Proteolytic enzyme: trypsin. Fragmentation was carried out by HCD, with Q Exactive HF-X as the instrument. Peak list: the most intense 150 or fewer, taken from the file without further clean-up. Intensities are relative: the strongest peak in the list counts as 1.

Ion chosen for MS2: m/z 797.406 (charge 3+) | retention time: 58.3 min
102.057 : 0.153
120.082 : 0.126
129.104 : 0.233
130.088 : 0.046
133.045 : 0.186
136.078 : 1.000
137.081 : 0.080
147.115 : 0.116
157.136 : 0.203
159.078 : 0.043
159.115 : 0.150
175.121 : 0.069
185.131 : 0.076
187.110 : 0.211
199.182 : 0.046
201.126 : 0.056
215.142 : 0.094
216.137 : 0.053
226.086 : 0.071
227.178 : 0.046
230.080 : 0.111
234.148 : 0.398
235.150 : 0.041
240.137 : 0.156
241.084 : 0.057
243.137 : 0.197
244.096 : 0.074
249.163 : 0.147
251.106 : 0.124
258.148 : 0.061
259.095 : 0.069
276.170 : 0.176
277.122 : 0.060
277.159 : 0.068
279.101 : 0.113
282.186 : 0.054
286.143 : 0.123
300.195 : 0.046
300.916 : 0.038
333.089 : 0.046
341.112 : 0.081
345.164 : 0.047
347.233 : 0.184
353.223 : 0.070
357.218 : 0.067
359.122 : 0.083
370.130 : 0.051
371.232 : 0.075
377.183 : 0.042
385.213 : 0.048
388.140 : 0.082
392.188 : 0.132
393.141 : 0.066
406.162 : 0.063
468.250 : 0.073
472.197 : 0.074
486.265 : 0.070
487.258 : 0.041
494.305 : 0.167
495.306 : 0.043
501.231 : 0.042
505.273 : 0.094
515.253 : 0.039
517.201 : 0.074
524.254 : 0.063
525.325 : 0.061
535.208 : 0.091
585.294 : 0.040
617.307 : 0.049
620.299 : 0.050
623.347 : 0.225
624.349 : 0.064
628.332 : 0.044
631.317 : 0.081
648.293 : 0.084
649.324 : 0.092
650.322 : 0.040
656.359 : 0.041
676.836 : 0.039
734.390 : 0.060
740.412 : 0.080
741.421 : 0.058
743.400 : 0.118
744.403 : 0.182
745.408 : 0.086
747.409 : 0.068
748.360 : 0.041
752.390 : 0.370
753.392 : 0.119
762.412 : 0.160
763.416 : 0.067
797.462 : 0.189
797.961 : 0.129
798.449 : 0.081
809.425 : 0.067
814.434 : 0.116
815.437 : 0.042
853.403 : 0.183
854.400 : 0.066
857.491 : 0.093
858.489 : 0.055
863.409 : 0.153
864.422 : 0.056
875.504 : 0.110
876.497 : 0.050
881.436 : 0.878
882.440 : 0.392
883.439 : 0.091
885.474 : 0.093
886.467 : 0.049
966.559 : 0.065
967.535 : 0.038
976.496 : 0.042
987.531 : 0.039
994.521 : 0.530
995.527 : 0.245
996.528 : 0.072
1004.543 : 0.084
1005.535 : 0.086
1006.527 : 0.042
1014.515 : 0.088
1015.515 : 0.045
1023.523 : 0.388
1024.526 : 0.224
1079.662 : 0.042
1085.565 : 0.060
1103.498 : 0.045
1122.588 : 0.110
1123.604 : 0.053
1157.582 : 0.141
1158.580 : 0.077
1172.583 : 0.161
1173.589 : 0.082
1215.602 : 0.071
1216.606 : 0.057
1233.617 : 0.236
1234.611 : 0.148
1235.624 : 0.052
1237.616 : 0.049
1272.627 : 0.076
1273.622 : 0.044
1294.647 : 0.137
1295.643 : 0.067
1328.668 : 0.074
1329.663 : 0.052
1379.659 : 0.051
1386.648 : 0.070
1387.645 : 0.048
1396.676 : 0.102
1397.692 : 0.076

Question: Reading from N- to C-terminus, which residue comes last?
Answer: Lysine [K].

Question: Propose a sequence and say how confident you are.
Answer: EKLDYLLENDYIEEEFISK (almost certain, 99%)

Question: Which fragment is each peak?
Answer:
102.057 → a1
120.082 → F immonium
129.104 → y1-H2O
130.088 → y1-NH3
136.078 → Y immonium
137.081 → Y immonium+i
147.115 → y1
199.182 → LL-CO internal
201.126 → IS internal
215.142 → LE-CO internal
216.137 → y2-H2O
226.086 → EN-H2O internal
227.178 → LL internal
230.080 → ND internal
234.148 → y2
235.150 → y2+i
240.137 → b2-H2O
241.084 → EE-H2O internal
243.137 → LE internal
244.096 → EN internal
249.163 → YL-CO internal
251.106 → DY-CO internal
258.148 → b2
259.095 → EE internal
277.122 → EF internal
277.159 → YL internal
279.101 → DY internal
341.112 → END-H2O internal
347.233 → y3
353.223 → b3-H2O
359.122 → END internal
370.130 → EEE-H2O internal
371.232 → b3
388.140 → EEE internal
392.188 → LDY internal
468.250 → b4-H2O
486.265 → b4
494.305 → y4
495.306 → y4+i
505.273 → LDYL internal
535.208 → EEEF internal
617.307 → b10^2
623.347 → y5
624.349 → y5+i
631.317 → b5-H2O
649.324 → b5
650.322 → b5+i
734.390 → y6-H2O
744.403 → b6-H2O
745.408 → b6-H2O+i
752.390 → y6
753.392 → y6+i
762.412 → b6
763.416 → b6+i
857.491 → b7-H2O
858.489 → b7-H2O+i
875.504 → b7
881.436 → y7
882.440 → y7+i
883.439 → y7+2i
994.521 → y8
995.527 → y8+i
996.528 → y8+2i
1004.543 → b8
1157.582 → y9
1158.580 → y9+i
1215.602 → b10-H2O
1216.606 → b10-H2O+i
1233.617 → b10
1234.611 → b10+i
1235.624 → b10+2i
1272.627 → y10
1273.622 → y10+i
1379.659 → b11-NH3
1386.648 → y11
1387.645 → y11+i
1396.676 → b11
Probable co-eluting peptide: SVLGDVGITEVFSDR, 2+, precursor 797.42. Ions: y1 175.121, b2 187.110, b3 300.195, b4 357.218, y3 377.183, y4 524.254, b8 741.421, y9 1023.523, y10 1122.588, y11 1237.616, y12 1294.647